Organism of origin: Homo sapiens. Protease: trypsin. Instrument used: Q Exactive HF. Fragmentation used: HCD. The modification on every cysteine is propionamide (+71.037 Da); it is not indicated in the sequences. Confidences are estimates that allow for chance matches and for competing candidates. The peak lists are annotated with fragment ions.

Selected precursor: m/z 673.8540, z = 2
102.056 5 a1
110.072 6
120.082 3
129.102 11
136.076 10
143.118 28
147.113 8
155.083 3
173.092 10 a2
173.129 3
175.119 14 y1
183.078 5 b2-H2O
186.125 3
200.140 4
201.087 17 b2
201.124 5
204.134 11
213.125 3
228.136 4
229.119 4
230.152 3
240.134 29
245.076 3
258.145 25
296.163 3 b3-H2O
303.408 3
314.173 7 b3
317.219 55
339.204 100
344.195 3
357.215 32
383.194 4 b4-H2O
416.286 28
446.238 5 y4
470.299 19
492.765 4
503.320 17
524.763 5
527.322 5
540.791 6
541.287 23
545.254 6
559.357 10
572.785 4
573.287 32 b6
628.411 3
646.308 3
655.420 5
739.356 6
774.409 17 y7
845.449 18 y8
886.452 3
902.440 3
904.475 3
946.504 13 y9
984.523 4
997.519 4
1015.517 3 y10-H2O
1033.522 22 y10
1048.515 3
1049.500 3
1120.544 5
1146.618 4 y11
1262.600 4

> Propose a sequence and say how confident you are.
EALSTATVQAAER - 0.99